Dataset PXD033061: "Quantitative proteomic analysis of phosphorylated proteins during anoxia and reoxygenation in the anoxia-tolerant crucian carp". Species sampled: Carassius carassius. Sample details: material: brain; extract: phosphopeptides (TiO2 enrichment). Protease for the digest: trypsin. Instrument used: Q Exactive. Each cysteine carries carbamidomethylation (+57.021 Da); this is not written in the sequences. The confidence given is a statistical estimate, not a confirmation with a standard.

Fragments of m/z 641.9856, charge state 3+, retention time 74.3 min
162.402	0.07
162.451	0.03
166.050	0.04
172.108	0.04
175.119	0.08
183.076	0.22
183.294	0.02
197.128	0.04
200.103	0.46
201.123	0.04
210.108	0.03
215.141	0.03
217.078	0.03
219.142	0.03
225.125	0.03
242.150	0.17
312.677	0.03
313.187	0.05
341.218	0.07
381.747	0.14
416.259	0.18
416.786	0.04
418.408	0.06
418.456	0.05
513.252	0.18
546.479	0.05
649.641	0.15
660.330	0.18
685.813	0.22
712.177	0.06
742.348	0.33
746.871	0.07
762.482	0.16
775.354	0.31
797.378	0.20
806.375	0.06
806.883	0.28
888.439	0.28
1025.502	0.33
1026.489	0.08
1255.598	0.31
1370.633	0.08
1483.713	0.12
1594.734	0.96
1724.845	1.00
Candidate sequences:
#1 AQIQLDTEHIDEDIQR (very high)
PTMs: none
Chemical formula: C80H130N24O31
Calculated monoisotopic mass: 1922.9334 Da
Mass error: +0.8 ppm
Intensity explained: 78%
Cleavages seen: 11 of 15
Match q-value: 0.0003
From protein: IF rod domain-containing protein (Q90307)
Location: 152-167
Assignments: {"1724.845": "y14", "1594.734": "y13-NH3", "200.103": "b2", "1025.502": "y8", "742.348": "y12²⁺", "1255.598": "y10", "775.354": "y6", "888.439": "y7", "183.076": "b2-NH3", "685.813": "y11²⁺", "797.378": "y13-H2O²⁺", "513.252": "y8²⁺", "416.259": "y3", "660.330": "y5", "242.150": "int(QI)", "1483.713": "y12", "175.119": "y1", "1370.633": "y11", "806.375": "y13²⁺", "313.187": "b3", "172.108": "a2"}